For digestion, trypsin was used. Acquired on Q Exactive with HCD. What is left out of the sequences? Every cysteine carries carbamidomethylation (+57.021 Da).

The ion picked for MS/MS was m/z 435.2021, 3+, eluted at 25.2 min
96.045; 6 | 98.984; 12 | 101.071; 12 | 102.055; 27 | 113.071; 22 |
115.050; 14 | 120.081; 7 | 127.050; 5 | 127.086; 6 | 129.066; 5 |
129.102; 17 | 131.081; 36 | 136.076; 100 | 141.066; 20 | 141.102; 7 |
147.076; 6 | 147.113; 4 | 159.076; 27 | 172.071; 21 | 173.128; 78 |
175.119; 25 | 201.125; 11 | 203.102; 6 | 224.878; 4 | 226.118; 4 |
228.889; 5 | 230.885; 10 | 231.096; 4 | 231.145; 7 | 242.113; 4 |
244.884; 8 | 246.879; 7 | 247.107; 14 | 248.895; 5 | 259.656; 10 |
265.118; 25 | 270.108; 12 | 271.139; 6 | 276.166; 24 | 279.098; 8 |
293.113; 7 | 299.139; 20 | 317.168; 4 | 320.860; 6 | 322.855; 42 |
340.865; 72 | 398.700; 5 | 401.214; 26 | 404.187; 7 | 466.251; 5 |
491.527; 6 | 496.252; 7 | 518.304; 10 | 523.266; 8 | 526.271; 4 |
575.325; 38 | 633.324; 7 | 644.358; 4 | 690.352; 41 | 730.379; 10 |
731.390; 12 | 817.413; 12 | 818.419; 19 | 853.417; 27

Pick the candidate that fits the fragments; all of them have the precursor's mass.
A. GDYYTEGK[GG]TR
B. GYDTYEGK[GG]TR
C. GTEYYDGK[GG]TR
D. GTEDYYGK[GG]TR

It is C, GTEYYDGK[GG]TR. Compare the matched b and y ions: 5 for A, 5 for B, 8 for C and 6 for D.

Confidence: 0.99
Labelled peaks: y1 +R 175.119; y2 +T 276.166; y3 +K[GG] 518.304; y3²⁺ 259.656; y4 +G 575.325; y5 +D 690.352; y6 +Y 853.417; b2 +GT 159.076; b2-H2O 141.066; b3-H2O 270.108; a2 131.081; int GK[GG]T 401.214; imm E 102.055; imm Y 136.076